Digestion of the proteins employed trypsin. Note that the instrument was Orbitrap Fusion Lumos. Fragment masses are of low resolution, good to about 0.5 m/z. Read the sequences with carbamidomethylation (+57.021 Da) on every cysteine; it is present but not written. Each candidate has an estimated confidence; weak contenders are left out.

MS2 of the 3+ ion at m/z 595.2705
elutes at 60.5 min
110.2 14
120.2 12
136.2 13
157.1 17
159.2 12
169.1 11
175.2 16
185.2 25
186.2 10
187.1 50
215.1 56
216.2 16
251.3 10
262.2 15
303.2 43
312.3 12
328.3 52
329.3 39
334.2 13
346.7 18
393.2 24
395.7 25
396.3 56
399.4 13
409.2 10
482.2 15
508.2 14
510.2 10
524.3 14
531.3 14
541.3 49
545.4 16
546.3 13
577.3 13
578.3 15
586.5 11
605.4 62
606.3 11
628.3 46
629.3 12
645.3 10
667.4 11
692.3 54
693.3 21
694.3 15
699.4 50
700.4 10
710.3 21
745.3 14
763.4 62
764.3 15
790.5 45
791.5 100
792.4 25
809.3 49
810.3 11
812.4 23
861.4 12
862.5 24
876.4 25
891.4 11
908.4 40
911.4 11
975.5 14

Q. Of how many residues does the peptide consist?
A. The peptide has 16 residues.

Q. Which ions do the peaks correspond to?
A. {"175.2": "y1 +R", "393.2": "y3 +AM(ox)", "508.2": "y4 +D", "605.4": "y5 +P", "303.2": "y5++", "692.3": "y6 +S", "763.4": "y7 +A", "876.4": "y8 +I", "975.5": "y9 +V", "187.1": "b2 +GE", "334.2": "b3 +M(ox)", "710.3": "b6 +NFD", "809.3": "b7 +V", "908.4": "b8 +V", "157.1": "y1-H2O", "745.3": "y7-H2O", "120.2": "Imm-F", "606.3": "y5 M+1", "764.3": "y7 M+1", "810.3": "b7 M+1"}

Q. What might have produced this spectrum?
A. GEM(ox)NFDVVIASPDAM(ox)R
How sure: 0.99

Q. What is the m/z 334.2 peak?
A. m/z 334.2 is assigned as b3, that is, the first 3 residues (GEM), charge 1+.